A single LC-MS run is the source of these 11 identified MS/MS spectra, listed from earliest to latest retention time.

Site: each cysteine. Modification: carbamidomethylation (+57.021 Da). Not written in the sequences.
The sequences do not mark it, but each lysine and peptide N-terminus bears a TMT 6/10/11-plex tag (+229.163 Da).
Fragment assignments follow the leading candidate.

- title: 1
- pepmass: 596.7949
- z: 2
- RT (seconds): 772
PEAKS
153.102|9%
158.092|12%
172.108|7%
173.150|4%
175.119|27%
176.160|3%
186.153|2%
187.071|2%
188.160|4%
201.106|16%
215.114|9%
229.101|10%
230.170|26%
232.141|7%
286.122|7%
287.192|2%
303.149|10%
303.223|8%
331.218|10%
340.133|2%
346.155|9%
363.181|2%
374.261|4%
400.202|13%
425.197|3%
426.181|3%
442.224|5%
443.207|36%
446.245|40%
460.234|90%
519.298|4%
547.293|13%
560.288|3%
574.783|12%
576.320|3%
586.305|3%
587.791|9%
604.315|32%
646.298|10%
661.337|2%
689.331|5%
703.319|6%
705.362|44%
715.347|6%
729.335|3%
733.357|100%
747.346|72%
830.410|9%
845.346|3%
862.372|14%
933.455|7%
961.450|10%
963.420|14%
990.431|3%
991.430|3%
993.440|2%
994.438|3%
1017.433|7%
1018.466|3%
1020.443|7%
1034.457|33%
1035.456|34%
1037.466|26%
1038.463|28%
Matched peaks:
158.092: y(1)-NH3
175.119: y(1)
187.071: internal GE
201.106: internal PM-CO
215.114: y(2)-NH3
229.101: internal PM
230.170: whole tag
232.141: y(2)
286.122: internal PMG
303.223: a(1)
331.218: b(1)
346.155: y(3)-NH3
363.181: y(3)
442.224: y(4)-H2O
443.207: y(4)-NH3
446.245: b(2)
460.234: y(4)
519.298: a(3)
547.293: b(3)
576.320: a(4)
586.305: b(4)-H2O
587.791: parent-H2O 2+
604.315: b(4)
646.298: y(6)
705.362: a(5)
715.347: b(5)-H2O
729.335: y(7)-H2O
733.357: b(5)
747.346: y(7)
830.410: b(6)
845.346: y(8)-NH3
862.372: y(8)
933.455: a(7)
961.450: b(7)
1018.466: b(8)
Rank 1: TDTGEPMGR - almost certain, 99%

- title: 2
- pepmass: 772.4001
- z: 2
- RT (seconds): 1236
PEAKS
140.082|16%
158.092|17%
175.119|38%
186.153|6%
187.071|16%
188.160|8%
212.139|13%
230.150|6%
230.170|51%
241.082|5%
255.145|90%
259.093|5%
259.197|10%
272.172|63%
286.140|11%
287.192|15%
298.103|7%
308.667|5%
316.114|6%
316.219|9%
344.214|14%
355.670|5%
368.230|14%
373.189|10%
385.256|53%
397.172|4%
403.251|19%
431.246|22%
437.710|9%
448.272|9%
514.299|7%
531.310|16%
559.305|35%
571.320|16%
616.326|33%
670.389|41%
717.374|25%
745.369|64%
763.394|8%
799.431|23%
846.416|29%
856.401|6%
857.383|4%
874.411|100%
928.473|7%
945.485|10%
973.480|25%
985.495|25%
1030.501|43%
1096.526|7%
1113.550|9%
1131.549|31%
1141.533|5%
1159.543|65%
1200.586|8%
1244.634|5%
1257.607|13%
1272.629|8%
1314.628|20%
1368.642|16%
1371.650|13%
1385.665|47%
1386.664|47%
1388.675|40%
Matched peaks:
158.092: y(1)-NH3
175.119: y(1)
187.071: internal GE
230.170: whole tag
241.082: internal EE-H2O
255.145: y(2)-NH3
259.093: internal EE
259.197: a(1)
272.172: y(2)
286.140: internal EVG
287.192: b(1)
298.103: internal GEE-H2O
316.114: internal GEE
316.219: a(2)
344.214: b(2)
368.230: y(3)-NH3
385.256: y(3)
403.251: a(3)
431.246: b(3)
514.299: y(4)
531.310: a(4)
559.305: b(4)
571.320: y(5)
616.326: b(5)
670.389: y(6)
717.374: a(6)
745.369: b(6)
763.394: parent-H2O 2+
799.431: y(7)
846.416: a(7)
856.401: b(7)-H2O
857.383: b(7)-NH3
874.411: b(7)
928.473: y(8)
945.485: a(8)
973.480: b(8)
985.495: y(9)
1030.501: b(9)
1096.526: y(10)-NH3
1113.550: y(10)
1131.549: a(10)
1141.533: b(10)-H2O
1159.543: b(10)
1200.586: y(11)
1244.634: a(11)
1257.607: y(12)
1272.629: b(11)
Rank 1: GGSQGEEVGELPR - almost certain, 99%

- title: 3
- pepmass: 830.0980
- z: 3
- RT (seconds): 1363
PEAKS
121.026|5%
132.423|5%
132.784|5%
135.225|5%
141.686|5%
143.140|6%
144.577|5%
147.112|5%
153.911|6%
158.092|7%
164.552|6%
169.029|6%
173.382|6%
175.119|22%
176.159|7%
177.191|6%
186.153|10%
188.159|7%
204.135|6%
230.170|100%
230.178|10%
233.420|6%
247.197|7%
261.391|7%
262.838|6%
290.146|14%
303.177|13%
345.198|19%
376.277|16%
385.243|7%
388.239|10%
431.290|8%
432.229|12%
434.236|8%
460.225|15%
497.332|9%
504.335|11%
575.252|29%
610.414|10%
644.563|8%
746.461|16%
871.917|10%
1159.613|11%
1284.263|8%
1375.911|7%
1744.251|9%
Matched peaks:
230.170: whole tag
345.198: b(1)
376.277: y(1)
432.229: a(2)
460.225: b(2)
504.335: y(3)
575.252: b(3)
746.461: y(5)
871.917: b(12) 2+
1159.613: y(9)
Rank 1: DDDENGPKPNSDLEAGK - highly likely, 90%

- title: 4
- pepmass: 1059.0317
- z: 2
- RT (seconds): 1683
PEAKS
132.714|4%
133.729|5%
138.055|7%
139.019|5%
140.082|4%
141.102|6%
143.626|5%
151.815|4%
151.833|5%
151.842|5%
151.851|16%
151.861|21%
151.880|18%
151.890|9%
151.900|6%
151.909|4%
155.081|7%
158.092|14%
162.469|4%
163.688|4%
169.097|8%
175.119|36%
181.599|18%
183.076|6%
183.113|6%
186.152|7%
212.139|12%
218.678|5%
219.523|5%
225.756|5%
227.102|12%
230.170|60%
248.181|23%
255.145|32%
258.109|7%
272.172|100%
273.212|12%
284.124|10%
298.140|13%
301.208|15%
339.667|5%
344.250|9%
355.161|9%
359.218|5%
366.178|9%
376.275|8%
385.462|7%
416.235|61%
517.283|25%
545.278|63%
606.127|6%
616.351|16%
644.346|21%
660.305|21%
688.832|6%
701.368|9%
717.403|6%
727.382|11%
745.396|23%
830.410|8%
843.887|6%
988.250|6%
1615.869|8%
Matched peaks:
141.102: internal PA-CO
155.081: internal GP
158.092: y(1)-NH3
169.097: internal PA
175.119: y(1)
227.102: internal EP
230.170: whole tag
255.145: y(2)-NH3
258.109: internal EAG
272.172: y(2)
273.212: a(1)
298.140: internal PAE
301.208: b(1)
355.161: internal GPAE
416.235: b(2)
517.283: a(3)
545.278: b(3)
616.351: a(4)
644.346: b(4)
717.403: a(5)
745.396: b(5)
Rank 1: ADEVTLSEAGSTTGPAEPR - highly likely, 90%

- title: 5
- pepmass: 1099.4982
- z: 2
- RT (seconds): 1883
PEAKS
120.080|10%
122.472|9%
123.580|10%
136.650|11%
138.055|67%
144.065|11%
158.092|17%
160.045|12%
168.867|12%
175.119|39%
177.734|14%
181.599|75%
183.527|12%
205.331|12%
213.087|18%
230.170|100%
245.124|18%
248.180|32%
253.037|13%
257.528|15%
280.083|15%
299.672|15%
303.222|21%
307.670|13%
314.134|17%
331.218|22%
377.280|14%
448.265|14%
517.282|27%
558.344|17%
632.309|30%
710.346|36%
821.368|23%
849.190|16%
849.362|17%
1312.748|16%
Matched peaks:
120.080: immonium F
158.092: y(1)-NH3
175.119: y(1)
230.170: whole tag
245.124: y(2)-NH3
303.222: a(1)
314.134: internal PDT
331.218: b(1)
517.282: b(3)
632.309: b(4)
710.346: y(6)
821.368: a(6)
849.362: b(6)
Rank 1: TADDGCLENAPDTAEFSR - highly likely, 90%

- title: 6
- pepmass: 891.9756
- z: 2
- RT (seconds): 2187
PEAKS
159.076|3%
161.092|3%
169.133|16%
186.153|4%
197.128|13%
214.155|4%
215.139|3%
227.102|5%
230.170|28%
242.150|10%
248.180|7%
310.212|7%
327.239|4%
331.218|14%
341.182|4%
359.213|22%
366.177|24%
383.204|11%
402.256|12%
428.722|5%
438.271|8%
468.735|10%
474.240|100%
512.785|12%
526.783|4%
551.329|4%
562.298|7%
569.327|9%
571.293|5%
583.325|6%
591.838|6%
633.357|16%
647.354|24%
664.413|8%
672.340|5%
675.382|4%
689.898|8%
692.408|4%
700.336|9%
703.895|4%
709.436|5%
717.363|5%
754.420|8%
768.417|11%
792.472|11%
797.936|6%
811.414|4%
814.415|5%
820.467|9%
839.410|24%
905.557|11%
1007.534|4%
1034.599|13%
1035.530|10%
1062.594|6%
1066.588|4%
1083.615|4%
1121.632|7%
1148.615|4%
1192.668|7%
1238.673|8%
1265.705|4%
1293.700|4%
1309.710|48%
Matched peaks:
159.076: internal SA
161.092: y(2)
169.133: internal PV-CO
197.128: internal PV
214.155: internal LQ-CO
227.102: internal PE
230.170: whole tag
242.150: internal LQ
310.212: internal PVL
331.218: a(1)
359.213: b(1)
383.204: internal PER
438.271: internal PVLQ
474.240: b(2)
526.783: b(7) 2+
571.293: b(3)
583.325: b(8) 2+
647.354: b(9) 2+
672.340: a(4)
692.408: internal PERPVL
700.336: b(4)
703.895: b(10) 2+
768.417: b(11) 2+
839.410: b(5)-NH3
1035.530: b(7)-NH3
1066.588: y(10)-NH3
1083.615: y(10)
1148.615: b(8)-NH3
1265.705: a(9)
1293.700: b(9)
1309.710: y(12)
Rank 1: EDPERPVLQIESAA - almost certain, 99%

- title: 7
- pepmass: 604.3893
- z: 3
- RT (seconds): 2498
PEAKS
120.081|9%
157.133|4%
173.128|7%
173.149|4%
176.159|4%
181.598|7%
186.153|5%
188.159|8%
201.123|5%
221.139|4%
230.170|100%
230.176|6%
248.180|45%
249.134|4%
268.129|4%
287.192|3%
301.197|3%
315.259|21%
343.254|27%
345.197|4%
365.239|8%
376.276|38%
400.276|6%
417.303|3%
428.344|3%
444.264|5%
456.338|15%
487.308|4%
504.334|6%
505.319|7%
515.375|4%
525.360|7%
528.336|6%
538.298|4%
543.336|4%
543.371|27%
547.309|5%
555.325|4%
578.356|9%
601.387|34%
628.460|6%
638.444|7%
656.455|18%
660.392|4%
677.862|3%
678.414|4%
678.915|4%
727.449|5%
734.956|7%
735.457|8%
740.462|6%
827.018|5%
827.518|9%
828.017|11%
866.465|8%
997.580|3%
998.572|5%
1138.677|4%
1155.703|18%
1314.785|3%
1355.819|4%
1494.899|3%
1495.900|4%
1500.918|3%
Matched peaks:
173.128: internal LS-CO
201.123: internal LS
230.170: whole tag
301.197: y(3) 2+
315.259: a(1)
343.254: b(1)
376.276: y(1)
428.344: a(2)
456.338: b(2)
487.308: y(2)-NH3
504.334: y(2)
515.375: a(3)
525.360: b(3)-H2O
543.371: b(3)
555.325: internal PTSLR
578.356: y(8) 2+
601.387: y(3)
628.460: a(4)
638.444: b(4)-H2O
656.455: b(4)
678.414: y(10) 2+
678.915: y(10) 2+ isotope
734.956: y(11) 2+
735.457: y(11) 2+ isotope
740.462: y(4)-NH3
1138.677: y(8)-NH3
1155.703: y(8)
1355.819: y(10)
Rank 1: LLSLPTSLRPQK - almost certain, 99%

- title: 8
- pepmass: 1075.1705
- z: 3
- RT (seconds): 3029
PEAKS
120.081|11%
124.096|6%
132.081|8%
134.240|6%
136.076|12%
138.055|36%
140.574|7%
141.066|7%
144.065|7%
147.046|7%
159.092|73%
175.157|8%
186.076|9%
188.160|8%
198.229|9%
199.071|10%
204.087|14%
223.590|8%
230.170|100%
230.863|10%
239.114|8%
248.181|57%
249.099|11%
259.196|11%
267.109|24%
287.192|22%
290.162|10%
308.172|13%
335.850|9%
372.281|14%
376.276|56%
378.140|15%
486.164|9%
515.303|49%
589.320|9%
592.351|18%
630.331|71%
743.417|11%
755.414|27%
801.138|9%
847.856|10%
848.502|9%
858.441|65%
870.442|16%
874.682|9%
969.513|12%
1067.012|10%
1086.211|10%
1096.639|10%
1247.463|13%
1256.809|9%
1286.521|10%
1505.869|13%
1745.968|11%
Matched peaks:
136.076: immonium Y
159.092: immonium W
230.170: whole tag
239.114: internal HE-CO
249.099: internal HE-H2O
259.196: a(1)
267.109: internal HE
287.192: b(1)
308.172: internal GLH
372.281: a(2)
376.276: y(1)
515.303: b(3)
592.351: y(3)
630.331: b(4)
743.417: b(5)
755.414: y(4)
858.441: b(6)
870.442: y(5)
969.513: y(6)
Rank 1: GLDDLDTDADDGWAGLHEEVDYSEK - highly likely, 90%

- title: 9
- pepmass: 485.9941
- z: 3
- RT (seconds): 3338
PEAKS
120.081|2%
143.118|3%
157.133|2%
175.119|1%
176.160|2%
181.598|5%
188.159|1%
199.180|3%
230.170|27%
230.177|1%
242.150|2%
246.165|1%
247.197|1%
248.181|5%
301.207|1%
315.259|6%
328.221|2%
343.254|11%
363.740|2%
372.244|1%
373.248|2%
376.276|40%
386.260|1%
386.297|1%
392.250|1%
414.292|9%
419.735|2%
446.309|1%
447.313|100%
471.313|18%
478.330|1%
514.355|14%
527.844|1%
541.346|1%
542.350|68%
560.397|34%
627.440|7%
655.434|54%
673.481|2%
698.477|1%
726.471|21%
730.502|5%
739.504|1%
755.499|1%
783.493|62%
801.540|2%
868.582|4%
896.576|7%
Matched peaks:
230.170: whole tag
242.150: internal GAL
315.259: a(1)
343.254: b(1)
376.276: y(1)
386.297: a(2)
414.292: b(2)
447.313: y(2)
471.313: b(3)
514.355: a(4)
542.350: b(4)
560.397: y(3)
627.440: a(5)
655.434: b(5)
673.481: y(4)
698.477: a(6)
726.471: b(6)
730.502: y(5)
755.499: a(7)
783.493: b(7)
801.540: y(6)
868.582: a(8)
896.576: b(8)
Rank 1: LAGALAGLIAK - almost certain, 99%

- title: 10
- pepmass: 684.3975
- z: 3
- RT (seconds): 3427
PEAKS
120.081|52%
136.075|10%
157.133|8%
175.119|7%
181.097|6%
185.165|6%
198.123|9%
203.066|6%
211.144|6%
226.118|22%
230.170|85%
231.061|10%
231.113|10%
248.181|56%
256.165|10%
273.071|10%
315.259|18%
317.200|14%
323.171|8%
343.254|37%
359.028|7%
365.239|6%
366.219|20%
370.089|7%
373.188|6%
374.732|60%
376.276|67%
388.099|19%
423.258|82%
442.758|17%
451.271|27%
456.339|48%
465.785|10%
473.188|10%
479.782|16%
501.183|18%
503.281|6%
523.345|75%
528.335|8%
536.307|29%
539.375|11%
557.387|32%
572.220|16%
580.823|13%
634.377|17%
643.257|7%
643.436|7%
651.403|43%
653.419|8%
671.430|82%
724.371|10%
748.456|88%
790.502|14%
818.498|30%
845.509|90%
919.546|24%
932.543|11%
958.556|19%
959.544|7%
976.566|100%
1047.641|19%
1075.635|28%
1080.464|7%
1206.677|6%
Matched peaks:
120.081: immonium F
198.123: internal PQ-CO
226.118: internal PQ
230.170: whole tag
315.259: a(1)
323.171: internal PPQ
343.254: b(1)
366.219: y(4)-NH3 2+
373.188: internal PQF
374.732: y(4) 2+
376.276: y(1)
423.258: y(5) 2+
456.339: b(2)
523.345: y(2)
539.375: b(3)-H2O
557.387: b(3)
634.377: y(3)-NH3
643.436: a(4)
651.403: y(3)
653.419: b(4)-H2O
671.430: b(4)
748.456: y(4)
790.502: a(5)
818.498: b(5)
845.509: y(5)
919.546: b(6)
958.556: b(7)-H2O
959.544: b(7)-NH3
976.566: b(7)
1047.641: a(8)
1075.635: b(8)
1206.677: b(9)
Rank 1: ILTNFTGVMPPQFK - almost certain, 99%

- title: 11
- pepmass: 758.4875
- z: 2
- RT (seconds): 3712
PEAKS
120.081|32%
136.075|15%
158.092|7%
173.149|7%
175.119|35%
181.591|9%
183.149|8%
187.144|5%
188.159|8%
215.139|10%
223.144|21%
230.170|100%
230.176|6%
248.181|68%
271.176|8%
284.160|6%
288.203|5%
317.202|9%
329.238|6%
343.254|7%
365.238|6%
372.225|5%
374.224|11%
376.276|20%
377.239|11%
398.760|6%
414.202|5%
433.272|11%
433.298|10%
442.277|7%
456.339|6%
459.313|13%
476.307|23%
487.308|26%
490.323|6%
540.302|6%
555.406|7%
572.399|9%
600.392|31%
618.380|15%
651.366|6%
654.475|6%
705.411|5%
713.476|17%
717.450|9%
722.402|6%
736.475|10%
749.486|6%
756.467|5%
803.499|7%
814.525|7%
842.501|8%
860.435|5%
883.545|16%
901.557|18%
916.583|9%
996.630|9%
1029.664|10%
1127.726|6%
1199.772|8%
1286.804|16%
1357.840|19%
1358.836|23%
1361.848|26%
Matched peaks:
158.092: y(1)-NH3
175.119: y(1)
230.170: whole tag
271.176: y(2)-NH3
288.203: y(2)
317.202: b(1)
372.225: y(3)-NH3
374.224: b(2)
459.313: a(3)
487.308: b(3)
572.399: a(4)
600.392: b(4)
713.476: b(5)
749.486: parent-H2O 2+
803.499: y(7)
814.525: b(6)
883.545: b(7)-H2O
901.557: b(7)
916.583: y(8)
996.630: b(8)-H2O
1029.664: y(9)
1127.726: b(9)
1199.772: y(11)
Rank 1: SGLLLTSILTLR - almost certain, 99%

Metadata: Source organism: Rattus norvegicus. Sample conditions: material: whole brain. Protein cleavage by trypsin. Fragmentation was carried out by HCD, with Orbitrap Fusion as the instrument.